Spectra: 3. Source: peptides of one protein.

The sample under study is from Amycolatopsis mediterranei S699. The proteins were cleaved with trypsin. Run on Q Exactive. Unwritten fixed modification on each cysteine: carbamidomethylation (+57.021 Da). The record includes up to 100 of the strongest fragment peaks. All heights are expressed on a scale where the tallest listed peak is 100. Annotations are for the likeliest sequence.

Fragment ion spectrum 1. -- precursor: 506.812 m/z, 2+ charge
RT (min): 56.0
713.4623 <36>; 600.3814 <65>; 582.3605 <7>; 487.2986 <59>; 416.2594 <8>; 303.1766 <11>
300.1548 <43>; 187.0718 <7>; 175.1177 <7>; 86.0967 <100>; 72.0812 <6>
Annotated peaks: y1 175.1177, y3 303.1766, y4 416.2594, y5 487.2986, y6 600.3814, y7 713.4623, b2 187.0718, b3 300.1548, imm L/I 86.0967
Possible peptides: {"ADLLIALGAR": "99%"}

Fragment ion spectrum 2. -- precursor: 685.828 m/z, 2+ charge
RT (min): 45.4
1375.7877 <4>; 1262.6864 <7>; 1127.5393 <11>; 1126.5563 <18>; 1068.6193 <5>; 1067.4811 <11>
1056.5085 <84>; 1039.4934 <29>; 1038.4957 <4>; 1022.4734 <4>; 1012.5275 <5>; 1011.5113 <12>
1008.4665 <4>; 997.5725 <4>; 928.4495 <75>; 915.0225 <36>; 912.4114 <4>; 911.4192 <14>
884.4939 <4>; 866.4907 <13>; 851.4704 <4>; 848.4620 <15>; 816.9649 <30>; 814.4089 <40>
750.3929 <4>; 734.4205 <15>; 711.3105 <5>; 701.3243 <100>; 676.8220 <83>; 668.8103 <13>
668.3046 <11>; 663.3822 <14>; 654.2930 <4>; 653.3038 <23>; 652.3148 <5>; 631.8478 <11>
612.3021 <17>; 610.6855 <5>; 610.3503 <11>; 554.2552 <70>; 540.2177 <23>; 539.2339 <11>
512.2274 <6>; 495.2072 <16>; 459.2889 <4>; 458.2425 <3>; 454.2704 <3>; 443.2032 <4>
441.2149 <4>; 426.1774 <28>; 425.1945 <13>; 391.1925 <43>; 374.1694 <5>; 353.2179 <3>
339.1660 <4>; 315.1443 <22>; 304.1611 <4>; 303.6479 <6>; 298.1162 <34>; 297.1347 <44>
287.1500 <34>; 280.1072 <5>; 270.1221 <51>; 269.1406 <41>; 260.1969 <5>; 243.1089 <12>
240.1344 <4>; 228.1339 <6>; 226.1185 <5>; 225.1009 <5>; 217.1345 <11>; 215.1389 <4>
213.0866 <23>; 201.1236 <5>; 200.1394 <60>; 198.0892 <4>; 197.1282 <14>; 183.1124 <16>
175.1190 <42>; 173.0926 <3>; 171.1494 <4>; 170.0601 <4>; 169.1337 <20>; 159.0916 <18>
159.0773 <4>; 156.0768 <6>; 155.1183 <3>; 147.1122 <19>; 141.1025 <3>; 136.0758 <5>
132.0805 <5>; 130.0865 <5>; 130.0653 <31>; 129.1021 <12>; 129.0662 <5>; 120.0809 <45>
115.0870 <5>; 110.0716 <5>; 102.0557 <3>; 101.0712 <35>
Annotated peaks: y1 175.1190, y2 304.1611, y3 391.1925, y4 554.2552, y5 701.3243, y6 814.4089, y7 928.4495, y8 1056.5085, b2 315.1443, b3 443.2032, y3-17 374.1694, y7-17 911.4192, y8-18 1038.4957, b2-18 297.1347, b2-17 298.1162, b3-18 425.1945, b3-17 426.1774, b4-18 539.2339, b4-17 540.2177, b5-18 652.3148, b5-17 653.3038, a1 101.0712, a2 287.1500, precursor-18^2 676.8220, NL-28 internal 200.1394, NL internal 228.1339, QN internal 243.1089, imm E 102.0557, imm F 120.0809, imm Y 136.0758, imm W 159.0916
Possible peptides: {"QWQNLFYSER": "99%"}

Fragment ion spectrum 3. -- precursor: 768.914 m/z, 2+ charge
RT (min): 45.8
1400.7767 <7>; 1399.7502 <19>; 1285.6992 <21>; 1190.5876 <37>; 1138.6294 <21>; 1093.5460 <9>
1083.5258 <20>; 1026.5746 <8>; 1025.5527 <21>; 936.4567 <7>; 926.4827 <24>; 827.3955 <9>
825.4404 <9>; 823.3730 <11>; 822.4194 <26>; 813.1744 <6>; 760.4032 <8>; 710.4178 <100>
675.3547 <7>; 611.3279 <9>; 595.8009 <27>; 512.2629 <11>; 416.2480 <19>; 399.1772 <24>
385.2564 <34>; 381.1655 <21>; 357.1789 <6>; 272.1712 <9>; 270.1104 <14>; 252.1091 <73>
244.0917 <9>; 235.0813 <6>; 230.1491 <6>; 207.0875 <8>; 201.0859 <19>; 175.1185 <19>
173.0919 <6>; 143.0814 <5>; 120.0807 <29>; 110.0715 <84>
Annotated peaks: y1 175.1185, y2 272.1712, y3 385.2564, y6 710.4178, y7 825.4404, y8 926.4827, y9 1025.5527, y10 1138.6294, y11 1285.6992, y12 1399.7502, b2 252.1091, b3 399.1772, b4 512.2629, b5 611.3279, b7 827.3955, b2-17 235.0813, b3-18 381.1655, precursor-17^2 760.4032, imm H 110.0715, imm F 120.0807
Possible peptides: {"HNFLVTDPIDIPR": "99%"}
Likely also present: EAFPGDVFYLHSR (2+, m/z 769.37): b2 201.0859, y5 675.3547, y6 822.4194, y9 1093.5460, y10 1190.5876

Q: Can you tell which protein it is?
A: Acetolactate synthase (RAM_08560, A0A9R0NT73).

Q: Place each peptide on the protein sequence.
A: HNFLVTDPIDIPR (127-139), ADLLIALGAR (270-279), QWQNLFYSER (481-490).

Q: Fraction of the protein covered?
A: 6% (33 of 598 residues).